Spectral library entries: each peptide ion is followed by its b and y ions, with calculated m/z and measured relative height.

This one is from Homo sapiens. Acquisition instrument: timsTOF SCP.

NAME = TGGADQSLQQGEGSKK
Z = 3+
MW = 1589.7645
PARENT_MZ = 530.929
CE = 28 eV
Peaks
- 402.1619 : 647 <b5>
- 419.2613 : 516 <y4>
- 530.2205 : 248 <b6>
- 531.2829 : 994 <y10^2>
- 548.3038 : 588 <y5>
- 595.3122 : 745 <y11^2>
- 605.3253 : 536 <y6>
- 617.2526 : 392 <b7>
- 652.8257 : 745 <y12^2>
- 688.3442 : 418 <y13^2>
- 716.8550 : 941 <y14^2>
- 722.8368 : 647 <b15^2>
- 730.3366 : 425 <b8>
- 733.3839 : 1000 <y7>
- 745.3657 : 765 <y15^2>
- 858.3952 : 255 <b9>
- 861.4424 : 464 <y8>
- 974.5266 : 562 <y9>
- 1061.5586 : 229 <y10>

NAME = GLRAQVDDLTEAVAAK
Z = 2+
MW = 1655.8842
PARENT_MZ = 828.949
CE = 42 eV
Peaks
- 327.2139 : 527 <b3>
- 388.2554 : 400 <y4>
- 459.2926 : 1000 <y5>
- 526.3096 : 736 <b5>
- 802.4669 : 545 <y8>
- 855.4319 : 446 <b8>
- 968.5160 : 373 <b9>
- 1032.5208 : 646 <y10>
- 1269.6433 : 464 <b12>
- 1368.7118 : 82 <b13>

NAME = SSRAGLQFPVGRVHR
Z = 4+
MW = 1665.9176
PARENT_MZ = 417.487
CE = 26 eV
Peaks
- 312.1779 : 196 <y2>
- 312.6881 : 208 <y5^2>
- 331.1725 : 88 <b3>
- 362.2223 : 319 <y6^2>
- 402.2096 : 160 <b4>
- 410.7487 : 1000 <y7^2>
- 411.2463 : 180 <y3>
- 459.2310 : 276 <b5>
- 484.2829 : 124 <y8^2>
- 548.3121 : 180 <y9^2>
- 567.3474 : 137 <y4>
- 572.3151 : 248 <b6>
- 624.3688 : 132 <y5>
- 700.3737 : 106 <b7>
- 847.4421 : 49 <b8>

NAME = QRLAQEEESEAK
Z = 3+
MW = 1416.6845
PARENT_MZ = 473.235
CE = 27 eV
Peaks
- 347.1925 : 748 <y3>
- 434.2245 : 731 <y4>
- 469.2881 : 739 <b4>
- 563.2672 : 807 <y5>
- 597.3467 : 403 <b5>
- 692.3098 : 731 <y6>
- 726.3893 : 462 <b6>
- 821.3523 : 1000 <y7>

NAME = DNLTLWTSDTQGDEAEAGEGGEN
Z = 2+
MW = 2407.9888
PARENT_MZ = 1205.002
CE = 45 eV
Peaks
- 262.1034 : 40 <y2>
- 319.1248 : 613 <y3>
- 343.1612 : 707 <b3>
- 376.1463 : 765 <y4>
- 444.2089 : 667 <b4>
- 505.1889 : 662 <y5>
- 557.2930 : 560 <b5>
- 562.2103 : 622 <y6>
- 633.2474 : 822 <y7>
- 743.3723 : 662 <b6>
- 762.2900 : 671 <y8>
- 833.3271 : 378 <y9>
- 844.4199 : 1000 <b7>
- 931.4520 : 262 <b8>
- 962.3698 : 418 <y10>
- 1046.4789 : 98 <b9>
- 1077.3967 : 342 <y11>
- 1134.4182 : 200 <y12>
- 1147.5266 : 360 <b10>
- 1262.4767 : 129 <y13>
- 1275.5852 : 471 <b11>
- 1363.5244 : 200 <y14>
- 1666.6311 : 138 <y17>

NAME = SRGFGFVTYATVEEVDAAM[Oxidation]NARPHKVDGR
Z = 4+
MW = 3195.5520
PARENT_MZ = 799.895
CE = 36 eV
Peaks
- 232.1404 : 218 <y2>
- 426.7218 : 397 <b8^2>
- 505.2518 : 261 <b5>
- 508.2534 : 432 <b9^2>
- 543.7720 : 1000 <b10^2>
- 575.3154 : 253 <y10^2>
- 594.2958 : 506 <b11^2>
- 648.8331 : 510 <y11^2>
- 652.3202 : 358 <b6>
- 684.3517 : 533 <y12^2>
- 708.3513 : 358 <b13^2>
- 719.8702 : 269 <y13^2>
- 751.3886 : 284 <b7>
- 772.8726 : 432 <b14^2>
- 777.3837 : 377 <y14^2>
- 826.9179 : 296 <y15^2>
- 852.4363 : 595 <b8>
- 891.4392 : 323 <y16^2>
- 955.9605 : 307 <y17^2>
- 1005.4947 : 202 <y18^2>
- 1015.4996 : 350 <b9>
- 1056.0186 : 377 <y19^2>
- 1086.5367 : 86 <b10>
- 1091.5371 : 475 <y20^2>
- 1286.6528 : 381 <b12>

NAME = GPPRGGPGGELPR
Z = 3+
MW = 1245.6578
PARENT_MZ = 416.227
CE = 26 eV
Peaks
- 272.1717 : 506 <y2>
- 385.2558 : 542 <y3>
- 498.2727 : 811 <y10^2>
- 522.2783 : 305 <b6>
- 546.7991 : 1000 <y11^2>
- 628.3413 : 421 <y6>
- 733.3740 : 512 <b9>
- 782.4155 : 677 <y8>